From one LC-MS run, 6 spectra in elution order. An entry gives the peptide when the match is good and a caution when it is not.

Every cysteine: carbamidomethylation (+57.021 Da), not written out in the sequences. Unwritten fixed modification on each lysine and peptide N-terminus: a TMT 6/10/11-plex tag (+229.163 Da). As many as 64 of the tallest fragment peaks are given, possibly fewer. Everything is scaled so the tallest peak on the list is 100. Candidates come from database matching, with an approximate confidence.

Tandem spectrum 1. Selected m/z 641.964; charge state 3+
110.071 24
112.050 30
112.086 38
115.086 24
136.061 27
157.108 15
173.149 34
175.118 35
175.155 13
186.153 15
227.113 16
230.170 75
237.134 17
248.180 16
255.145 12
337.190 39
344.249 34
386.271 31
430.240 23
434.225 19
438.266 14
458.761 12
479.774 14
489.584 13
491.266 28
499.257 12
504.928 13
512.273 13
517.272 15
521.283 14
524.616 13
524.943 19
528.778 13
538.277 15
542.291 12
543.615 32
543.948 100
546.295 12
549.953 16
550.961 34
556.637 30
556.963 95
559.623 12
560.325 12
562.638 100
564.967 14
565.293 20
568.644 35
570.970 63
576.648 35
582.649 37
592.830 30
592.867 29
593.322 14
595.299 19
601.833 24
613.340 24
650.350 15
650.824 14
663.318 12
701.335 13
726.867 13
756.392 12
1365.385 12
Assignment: unknown

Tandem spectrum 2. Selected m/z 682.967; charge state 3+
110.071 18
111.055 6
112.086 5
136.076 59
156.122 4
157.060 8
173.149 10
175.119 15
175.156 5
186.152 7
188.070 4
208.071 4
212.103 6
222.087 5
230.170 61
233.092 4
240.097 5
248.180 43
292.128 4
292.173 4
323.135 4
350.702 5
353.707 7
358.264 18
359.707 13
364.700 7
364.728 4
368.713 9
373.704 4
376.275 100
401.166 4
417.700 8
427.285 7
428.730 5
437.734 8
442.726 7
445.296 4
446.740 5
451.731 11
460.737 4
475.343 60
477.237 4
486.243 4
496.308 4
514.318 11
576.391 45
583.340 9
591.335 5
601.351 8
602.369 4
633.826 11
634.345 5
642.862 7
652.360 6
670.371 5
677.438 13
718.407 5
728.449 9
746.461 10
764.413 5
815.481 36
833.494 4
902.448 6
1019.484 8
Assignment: none found

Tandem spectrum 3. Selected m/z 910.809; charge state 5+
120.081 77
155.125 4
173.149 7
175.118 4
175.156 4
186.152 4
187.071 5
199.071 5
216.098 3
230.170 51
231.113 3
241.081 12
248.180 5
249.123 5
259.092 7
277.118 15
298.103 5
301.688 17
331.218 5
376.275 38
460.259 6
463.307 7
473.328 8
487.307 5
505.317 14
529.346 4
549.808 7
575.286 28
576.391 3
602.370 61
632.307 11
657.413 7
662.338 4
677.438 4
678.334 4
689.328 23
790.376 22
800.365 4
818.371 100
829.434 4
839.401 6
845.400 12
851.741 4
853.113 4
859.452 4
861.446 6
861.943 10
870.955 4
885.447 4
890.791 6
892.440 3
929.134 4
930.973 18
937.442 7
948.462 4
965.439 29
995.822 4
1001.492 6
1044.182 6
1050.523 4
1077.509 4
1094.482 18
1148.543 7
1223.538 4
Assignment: no peptide assigned

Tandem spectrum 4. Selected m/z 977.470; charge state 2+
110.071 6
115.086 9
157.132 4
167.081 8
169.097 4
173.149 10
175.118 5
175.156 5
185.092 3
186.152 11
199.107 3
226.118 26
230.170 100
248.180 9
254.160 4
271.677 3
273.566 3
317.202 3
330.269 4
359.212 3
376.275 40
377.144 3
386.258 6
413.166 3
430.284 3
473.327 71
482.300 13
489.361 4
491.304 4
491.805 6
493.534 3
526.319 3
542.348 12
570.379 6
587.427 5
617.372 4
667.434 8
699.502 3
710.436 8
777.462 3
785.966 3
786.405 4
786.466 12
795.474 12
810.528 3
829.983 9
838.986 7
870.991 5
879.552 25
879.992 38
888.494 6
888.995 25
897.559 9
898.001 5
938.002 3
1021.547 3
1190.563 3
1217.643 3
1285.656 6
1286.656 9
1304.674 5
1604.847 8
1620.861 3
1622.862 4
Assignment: unassigned

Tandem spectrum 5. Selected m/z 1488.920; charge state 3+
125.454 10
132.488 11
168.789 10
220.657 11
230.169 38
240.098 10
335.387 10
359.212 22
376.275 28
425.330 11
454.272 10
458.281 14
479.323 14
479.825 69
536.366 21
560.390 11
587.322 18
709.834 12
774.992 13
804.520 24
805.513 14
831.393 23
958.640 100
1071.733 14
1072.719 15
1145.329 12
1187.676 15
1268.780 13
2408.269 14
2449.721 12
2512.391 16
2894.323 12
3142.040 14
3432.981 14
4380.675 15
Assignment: no confident match

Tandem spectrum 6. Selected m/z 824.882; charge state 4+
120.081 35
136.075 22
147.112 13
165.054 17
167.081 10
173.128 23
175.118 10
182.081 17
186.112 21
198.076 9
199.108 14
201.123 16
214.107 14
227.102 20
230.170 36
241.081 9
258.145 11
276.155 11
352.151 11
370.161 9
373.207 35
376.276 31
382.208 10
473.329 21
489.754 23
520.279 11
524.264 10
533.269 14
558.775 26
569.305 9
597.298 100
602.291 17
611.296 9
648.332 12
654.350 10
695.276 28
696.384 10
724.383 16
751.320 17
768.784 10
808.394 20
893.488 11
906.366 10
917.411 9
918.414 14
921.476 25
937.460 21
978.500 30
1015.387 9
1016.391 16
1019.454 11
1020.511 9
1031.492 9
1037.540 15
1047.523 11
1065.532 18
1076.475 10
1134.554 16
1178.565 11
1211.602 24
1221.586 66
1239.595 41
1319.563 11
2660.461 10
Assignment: none found

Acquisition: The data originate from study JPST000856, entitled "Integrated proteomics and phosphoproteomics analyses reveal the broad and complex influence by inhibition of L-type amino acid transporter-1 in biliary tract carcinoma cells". The material is from Homo sapiens. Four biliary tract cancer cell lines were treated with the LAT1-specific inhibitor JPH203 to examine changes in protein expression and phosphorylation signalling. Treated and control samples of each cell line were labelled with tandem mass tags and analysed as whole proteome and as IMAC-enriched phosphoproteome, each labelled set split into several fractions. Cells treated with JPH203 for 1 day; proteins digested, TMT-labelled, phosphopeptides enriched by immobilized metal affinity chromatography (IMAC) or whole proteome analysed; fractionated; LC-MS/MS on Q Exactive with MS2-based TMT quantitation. Recorded for this sample: strain: HuCCT1; material: biliary tract cancer cells; extract: IMAC phosphopeptide enrichment. Proteins were subjected to digestion with trypsin. The mass spectrometer used for acquisition was Q Exactive.